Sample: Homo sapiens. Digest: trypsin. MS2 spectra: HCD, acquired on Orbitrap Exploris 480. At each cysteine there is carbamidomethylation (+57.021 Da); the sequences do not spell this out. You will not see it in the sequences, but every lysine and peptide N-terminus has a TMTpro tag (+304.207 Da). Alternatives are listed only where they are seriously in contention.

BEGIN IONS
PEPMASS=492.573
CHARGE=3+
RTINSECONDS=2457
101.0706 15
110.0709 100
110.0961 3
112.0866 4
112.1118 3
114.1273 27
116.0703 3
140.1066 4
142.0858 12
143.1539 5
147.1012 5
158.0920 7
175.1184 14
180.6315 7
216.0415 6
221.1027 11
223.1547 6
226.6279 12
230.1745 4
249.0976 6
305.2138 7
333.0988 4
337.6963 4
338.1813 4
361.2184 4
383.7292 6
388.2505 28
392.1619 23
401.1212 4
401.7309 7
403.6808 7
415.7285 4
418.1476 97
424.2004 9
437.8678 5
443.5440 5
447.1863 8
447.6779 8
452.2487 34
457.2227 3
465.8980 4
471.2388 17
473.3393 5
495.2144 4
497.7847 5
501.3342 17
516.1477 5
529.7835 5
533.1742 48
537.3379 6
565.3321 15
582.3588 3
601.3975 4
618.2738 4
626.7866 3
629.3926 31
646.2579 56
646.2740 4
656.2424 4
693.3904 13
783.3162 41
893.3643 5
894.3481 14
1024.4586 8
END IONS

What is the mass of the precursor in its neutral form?
Neutral mass: 1474.697 Da; formula: (m/z − 1.00728) × 3.

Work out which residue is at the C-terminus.
R (arginine).

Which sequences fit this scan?
  M[Oxidation]LQHIDY[Phospho]R | very strong, 99%

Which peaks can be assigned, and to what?
110.0709 imm H, 418.1476 y2, 646.2579 y4, 533.1742 y3, 783.3162 y5, 452.2487 b1, 629.3926 b3-CH4SO, 392.1619 y5++, 501.3342 b2-CH4SO, 471.2388 parent-CH4SO+++, 565.3321 b2, 101.0706 imm Q, 175.1184 y1, 894.3481 y6-NH3, 693.3904 b3, 447.6779 y6-NH3++, 447.1863 y6-H2O++, 1024.4586 y7, 305.2138 cleaved tag, 158.0920 y1-NH3, 537.3379 a2, 216.0415 imm Y(ph), 516.1477 y3-NH3, 529.7835 b6++, 893.3643 y6-H2O, 112.0866 imm R-NH3, 415.7285 b4++, 401.1212 y2-NH3

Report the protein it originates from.
Small nuclear ribonucleoprotein-associated proteins B and B' (SNRPB, P14678), residues 9 to 16; the same sequence is also encoded elsewhere (other genes: 1).

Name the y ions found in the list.
y1, y2, y3, y4, y5 and y7.

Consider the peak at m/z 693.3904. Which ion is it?
Peak m/z 693.3904 -> b3: the first 3 residues (MLQ), charge 1+.